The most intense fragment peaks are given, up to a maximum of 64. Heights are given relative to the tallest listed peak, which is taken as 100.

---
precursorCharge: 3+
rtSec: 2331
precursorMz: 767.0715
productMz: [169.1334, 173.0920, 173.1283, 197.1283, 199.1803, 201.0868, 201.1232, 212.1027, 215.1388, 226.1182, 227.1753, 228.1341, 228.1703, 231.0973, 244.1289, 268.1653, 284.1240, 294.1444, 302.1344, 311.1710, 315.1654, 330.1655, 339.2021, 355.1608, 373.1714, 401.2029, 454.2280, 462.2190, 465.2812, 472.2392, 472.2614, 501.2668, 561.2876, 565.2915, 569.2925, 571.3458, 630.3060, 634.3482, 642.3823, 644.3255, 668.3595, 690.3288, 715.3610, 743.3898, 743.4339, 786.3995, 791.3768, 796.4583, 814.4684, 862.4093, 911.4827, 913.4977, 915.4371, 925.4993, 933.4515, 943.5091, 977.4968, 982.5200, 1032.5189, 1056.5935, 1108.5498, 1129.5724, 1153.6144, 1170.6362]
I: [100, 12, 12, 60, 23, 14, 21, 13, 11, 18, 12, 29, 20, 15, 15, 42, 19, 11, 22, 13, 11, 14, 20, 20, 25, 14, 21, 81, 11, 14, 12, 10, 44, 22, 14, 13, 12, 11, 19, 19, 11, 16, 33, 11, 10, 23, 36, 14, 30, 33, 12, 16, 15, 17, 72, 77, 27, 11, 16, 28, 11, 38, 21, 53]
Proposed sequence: LSIKEATAELNPVAATEVKDAE (confidence 99%)
Modified residues: none
Backbone bonds with an ion: 15 of 21
Source protein: Polyribonucleotide nucleotidyltransferase (pnp, B6ENE6)
Interpreted peaks: 169.1334: int PV-CO | 173.0920: int AT | 173.1283: a2 | 197.1283: int PV | 201.0868: y2-H2O | 201.1232: b2 | 212.1027: int NP | 228.1341: int LN | 228.1703: int VK | 231.0973: int TE | 244.1289: int KD | 268.1653: int PVA | 284.1240: int EAT-H2O | 302.1344: int EAT | 311.1710: int NPV | 315.1654: int KDA | 330.1655: int TEV | 339.2021: int PVAA | 373.1714: int EATA | 401.2029: int ATEV | 454.2280: int ELNP | 462.2190: y4 | 472.2392: int EVKD | 472.2614: b9^2+ | 561.2876: y5 | 565.2915: y11^2+ | 569.2925: int PVAATE | 571.3458: b5 | 634.3482: b12^2+ | 642.3823: b6 | 690.3288: y6 | 743.4339: b7 | 791.3768: y7 | 796.4583: b8-H2O | 814.4684: b8 | 862.4093: y8 | 915.4371: y9-H2O | 925.4993: b9-H2O | 933.4515: y9 | 943.5091: b9 | 1032.5189: y10 | 1056.5935: b10 | 1129.5724: y11 | 1153.6144: b11-NH3 | 1170.6362: b11

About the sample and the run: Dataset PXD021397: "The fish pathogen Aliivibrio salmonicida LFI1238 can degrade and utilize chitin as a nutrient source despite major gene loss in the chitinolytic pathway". The sample material stems from Aliivibrio salmonicida LFI1238. Experimental condition: strain: LFI1238; medium: minimal medium with 1% beta-chitin as sole carbon source; time: mid-exponential phase. Cleavage enzyme: trypsin. Spectra from Q Exactive, fragmentation method HCD.